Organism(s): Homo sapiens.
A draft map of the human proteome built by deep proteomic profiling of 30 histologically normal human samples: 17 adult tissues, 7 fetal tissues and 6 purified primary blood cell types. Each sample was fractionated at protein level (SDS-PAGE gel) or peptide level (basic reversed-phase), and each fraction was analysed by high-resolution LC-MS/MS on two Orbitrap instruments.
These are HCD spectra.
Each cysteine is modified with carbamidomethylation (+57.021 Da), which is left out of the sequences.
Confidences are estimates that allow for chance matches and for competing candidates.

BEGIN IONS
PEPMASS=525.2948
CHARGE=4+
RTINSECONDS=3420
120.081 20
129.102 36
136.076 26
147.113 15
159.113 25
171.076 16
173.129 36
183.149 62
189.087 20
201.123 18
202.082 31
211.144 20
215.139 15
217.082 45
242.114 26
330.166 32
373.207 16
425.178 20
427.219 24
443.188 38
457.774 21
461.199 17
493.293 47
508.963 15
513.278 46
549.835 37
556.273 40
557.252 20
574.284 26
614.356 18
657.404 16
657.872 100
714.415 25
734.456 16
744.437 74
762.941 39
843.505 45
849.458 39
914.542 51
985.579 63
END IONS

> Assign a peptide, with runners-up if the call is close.
1) SNTSALPISEIAAVSKRPEK - confident

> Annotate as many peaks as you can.
y(1)-H2O (129.102); y(1) (147.113); int. TS-H2O (171.076); int. IS-CO (173.129); int. LP-CO (183.149); int. TS (189.087); int. IS (201.123); b(2) (202.082); int. LP (211.144); int. SE (217.082); int. ISE (330.166); y(3) (373.207); int. PISE (427.219); b(5)-H2O (443.188); y(8) 2+ (457.774); b(5) (461.199); y(9) 2+ (493.293); y(14) 3+ (508.963); y(10) 2+ (549.835); b(6)-H2O (556.273); b(6)-NH3 (557.252); b(6) (574.284); y(11) 2+ (614.356); y(5) (657.404); y(12) 2+ (657.872); y(13) 2+ (714.415); y(6) (744.437); y(14) 2+ (762.941); y(7) (843.505); y(8) (914.542); y(9) (985.579)

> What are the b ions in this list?
b2, b5 and b6.

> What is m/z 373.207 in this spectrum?
For m/z 373.207, the assignment is y(3): the last 3 residues (PEK), charge 1+.

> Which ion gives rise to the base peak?
m/z 657.872, ion y(12) 2+, the last 12 residues (SEIAAVSKRPEK), charge 2+.